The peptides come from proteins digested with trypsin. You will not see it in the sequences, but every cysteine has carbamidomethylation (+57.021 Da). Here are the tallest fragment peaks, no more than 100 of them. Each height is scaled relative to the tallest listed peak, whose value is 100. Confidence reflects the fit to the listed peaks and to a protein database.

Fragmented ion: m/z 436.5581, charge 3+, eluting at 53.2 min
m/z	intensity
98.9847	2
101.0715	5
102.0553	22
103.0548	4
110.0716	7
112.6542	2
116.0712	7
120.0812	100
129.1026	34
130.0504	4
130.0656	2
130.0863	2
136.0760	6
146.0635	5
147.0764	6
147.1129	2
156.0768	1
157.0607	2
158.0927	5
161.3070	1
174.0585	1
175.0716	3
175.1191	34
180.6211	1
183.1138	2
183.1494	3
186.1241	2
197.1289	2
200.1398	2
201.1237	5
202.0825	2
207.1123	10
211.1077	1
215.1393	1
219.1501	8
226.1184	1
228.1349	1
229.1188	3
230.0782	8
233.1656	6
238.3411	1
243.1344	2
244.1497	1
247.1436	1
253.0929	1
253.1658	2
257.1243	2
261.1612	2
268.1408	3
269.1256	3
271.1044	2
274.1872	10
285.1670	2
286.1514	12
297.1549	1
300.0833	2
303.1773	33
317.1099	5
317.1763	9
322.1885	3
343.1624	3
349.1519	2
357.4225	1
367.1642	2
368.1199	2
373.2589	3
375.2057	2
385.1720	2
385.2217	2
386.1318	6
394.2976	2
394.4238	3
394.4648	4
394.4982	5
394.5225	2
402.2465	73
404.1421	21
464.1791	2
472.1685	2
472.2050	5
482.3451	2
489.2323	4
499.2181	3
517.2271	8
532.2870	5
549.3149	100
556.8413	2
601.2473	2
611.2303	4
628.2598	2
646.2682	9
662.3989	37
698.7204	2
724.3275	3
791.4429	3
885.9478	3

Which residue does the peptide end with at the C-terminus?
R = arginine.

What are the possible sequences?
SSNDLELFVQR (prob. 99%)

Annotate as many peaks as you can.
{"immonium Q": 101.07, "immonium E": 102.06, "immonium F": 120.08, "a2": 147.08, "b2-H2O": 157.06, "y1-NH3": 158.09, "b2": 175.07, "y1": 175.12, "VQ-CO internal": 200.14, "DL-CO internal": 201.12, "SN internal": 202.08, "LE-CO internal": 215.14, "FV-CO internal": 219.15, "VQ internal": 228.13, "DL internal": 229.12, "ND internal": 230.08, "LF-CO internal": 233.17, "LE internal": 243.13, "FV internal": 247.14, "LF internal": 261.16, "b3-H2O": 271.10, "y2-H2O": 285.17, "y2-NH3": 286.15, "y2": 303.18, "SND internal": 317.11, "NDL internal": 343.16, "FVQ internal": 375.21, "y3-NH3": 385.22, "b4-H2O": 386.13, "y3": 402.25, "b4": 404.14, "NDLE internal": 472.21, "a5": 489.23, "b5-H2O": 499.22, "b5": 517.23, "y4-NH3": 532.29, "y4": 549.31, "b6-H2O": 628.26, "b6": 646.27, "y5": 662.40, "y6": 791.44}